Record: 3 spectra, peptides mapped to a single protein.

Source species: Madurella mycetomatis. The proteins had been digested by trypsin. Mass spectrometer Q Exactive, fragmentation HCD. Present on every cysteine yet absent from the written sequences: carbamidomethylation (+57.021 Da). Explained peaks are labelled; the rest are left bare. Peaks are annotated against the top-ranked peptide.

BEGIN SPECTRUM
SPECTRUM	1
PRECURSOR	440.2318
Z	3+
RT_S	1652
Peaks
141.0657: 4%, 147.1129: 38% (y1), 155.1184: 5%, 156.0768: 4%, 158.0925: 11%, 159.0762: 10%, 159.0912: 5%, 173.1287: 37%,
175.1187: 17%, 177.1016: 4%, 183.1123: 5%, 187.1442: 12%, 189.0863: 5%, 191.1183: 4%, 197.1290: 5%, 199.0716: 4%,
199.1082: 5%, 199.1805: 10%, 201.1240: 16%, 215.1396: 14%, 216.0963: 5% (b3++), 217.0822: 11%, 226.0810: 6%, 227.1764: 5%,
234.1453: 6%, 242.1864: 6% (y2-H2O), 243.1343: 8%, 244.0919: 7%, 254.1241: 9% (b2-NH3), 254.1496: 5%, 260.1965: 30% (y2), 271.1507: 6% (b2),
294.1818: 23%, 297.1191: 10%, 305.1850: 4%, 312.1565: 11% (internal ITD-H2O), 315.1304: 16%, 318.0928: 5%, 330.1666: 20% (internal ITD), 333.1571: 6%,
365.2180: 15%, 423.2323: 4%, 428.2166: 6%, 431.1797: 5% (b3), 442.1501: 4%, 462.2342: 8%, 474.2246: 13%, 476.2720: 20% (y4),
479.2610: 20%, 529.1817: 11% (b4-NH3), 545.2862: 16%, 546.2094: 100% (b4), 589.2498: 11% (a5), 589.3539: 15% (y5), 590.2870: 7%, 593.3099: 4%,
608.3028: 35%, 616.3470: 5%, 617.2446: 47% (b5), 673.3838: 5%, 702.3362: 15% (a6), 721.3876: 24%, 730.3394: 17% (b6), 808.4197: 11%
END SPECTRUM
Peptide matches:
1. NRCDALITDIK (prob. 99%)

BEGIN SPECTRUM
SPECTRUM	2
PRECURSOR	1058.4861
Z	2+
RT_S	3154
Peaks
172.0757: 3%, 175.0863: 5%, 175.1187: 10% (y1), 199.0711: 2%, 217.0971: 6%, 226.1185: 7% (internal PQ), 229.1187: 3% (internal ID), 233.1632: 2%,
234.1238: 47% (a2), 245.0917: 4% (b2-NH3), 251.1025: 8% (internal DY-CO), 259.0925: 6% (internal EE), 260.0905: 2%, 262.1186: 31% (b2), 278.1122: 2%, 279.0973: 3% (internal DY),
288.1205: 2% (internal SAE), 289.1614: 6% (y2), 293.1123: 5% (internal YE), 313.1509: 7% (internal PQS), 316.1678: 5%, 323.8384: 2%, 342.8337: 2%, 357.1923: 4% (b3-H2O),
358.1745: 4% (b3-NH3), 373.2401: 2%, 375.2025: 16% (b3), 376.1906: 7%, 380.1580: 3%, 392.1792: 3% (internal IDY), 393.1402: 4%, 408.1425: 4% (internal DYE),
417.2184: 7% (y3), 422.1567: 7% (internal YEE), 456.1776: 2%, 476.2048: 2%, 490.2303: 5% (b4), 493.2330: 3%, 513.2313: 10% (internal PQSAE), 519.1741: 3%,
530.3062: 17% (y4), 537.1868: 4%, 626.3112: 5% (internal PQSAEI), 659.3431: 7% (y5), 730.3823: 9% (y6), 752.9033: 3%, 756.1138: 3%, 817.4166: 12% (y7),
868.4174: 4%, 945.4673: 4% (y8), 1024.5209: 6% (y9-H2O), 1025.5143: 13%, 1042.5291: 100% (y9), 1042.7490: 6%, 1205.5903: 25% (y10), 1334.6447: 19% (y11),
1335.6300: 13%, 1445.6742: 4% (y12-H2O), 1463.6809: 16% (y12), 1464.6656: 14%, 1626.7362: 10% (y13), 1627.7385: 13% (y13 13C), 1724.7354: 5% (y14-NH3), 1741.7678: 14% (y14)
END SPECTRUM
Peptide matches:
1. NFIDYEEYPQSAEIQNR (prob. 99%)

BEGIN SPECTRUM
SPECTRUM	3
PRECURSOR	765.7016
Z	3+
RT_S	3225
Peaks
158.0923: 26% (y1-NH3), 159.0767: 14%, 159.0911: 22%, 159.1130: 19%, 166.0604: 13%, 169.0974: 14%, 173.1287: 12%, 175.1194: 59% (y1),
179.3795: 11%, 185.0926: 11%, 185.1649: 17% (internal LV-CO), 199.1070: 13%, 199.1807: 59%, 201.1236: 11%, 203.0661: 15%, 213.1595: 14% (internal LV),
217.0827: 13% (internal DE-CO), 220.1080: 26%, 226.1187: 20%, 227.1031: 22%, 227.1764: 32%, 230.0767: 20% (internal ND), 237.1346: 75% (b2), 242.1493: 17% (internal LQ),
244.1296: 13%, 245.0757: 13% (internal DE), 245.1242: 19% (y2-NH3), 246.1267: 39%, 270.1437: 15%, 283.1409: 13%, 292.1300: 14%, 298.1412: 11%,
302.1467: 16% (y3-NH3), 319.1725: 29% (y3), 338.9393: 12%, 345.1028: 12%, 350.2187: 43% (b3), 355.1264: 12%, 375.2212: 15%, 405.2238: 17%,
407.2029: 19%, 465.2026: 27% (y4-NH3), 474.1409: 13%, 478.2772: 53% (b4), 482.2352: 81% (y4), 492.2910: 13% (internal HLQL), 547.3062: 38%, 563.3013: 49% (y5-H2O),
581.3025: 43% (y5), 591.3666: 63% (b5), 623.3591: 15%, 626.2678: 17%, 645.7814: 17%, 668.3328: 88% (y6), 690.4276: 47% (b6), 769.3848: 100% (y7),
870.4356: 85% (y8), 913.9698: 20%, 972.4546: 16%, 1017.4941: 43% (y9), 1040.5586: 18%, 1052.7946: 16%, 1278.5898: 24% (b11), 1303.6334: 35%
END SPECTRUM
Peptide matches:
1. VHLQLVNDEDDFTTSVYGSR (prob. 99%)

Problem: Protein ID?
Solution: Glutamate decarboxylase (MMYC01_207939, A0A175W3E5).

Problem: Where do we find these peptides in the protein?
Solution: VHLQLVNDEDDFTTSVYGSR (24-43), NFIDYEEYPQSAEIQNR (105-121), NRCDALITDIK (451-461).

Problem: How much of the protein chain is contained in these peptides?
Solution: Residues covered: 48; residues in the protein: 517; coverage: 9%.